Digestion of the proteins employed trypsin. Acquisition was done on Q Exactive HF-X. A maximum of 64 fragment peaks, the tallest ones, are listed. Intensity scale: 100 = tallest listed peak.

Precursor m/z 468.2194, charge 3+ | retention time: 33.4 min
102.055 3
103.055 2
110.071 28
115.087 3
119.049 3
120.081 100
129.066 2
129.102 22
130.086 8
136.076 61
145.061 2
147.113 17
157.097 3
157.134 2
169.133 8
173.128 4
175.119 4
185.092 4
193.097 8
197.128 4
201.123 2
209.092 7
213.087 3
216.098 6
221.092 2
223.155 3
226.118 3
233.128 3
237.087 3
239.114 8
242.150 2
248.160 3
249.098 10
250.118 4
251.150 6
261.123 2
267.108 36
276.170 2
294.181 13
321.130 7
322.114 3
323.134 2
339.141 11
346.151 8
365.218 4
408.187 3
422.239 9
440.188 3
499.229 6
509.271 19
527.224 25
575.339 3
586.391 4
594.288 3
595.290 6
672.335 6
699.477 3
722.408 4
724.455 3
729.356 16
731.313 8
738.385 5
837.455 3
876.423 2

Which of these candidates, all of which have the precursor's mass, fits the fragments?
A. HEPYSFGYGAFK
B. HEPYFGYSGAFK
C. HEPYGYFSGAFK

B fits best.

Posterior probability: 99%
Ions assigned:
ion	m/z
E immonium	102.055
H immonium	110.071
F immonium	120.081
int GA	129.066
y1-H2O	129.102
y1-NH3	130.086
Y immonium	136.076
int SG	145.061
y1	147.113
int GY-CO	193.097
int SGA	216.098
int GY	221.092
int PY-CO	233.128
a2	239.114
b2-H2O	249.098
int PY	261.123
b2	267.108
y2-H2O	276.170
y2	294.181
b3-H2O	346.151
y3	365.218
y4	422.239
a4	499.229
y5	509.271
b4	527.224
y6	672.335
y7	729.356
b6	731.313
y8	876.423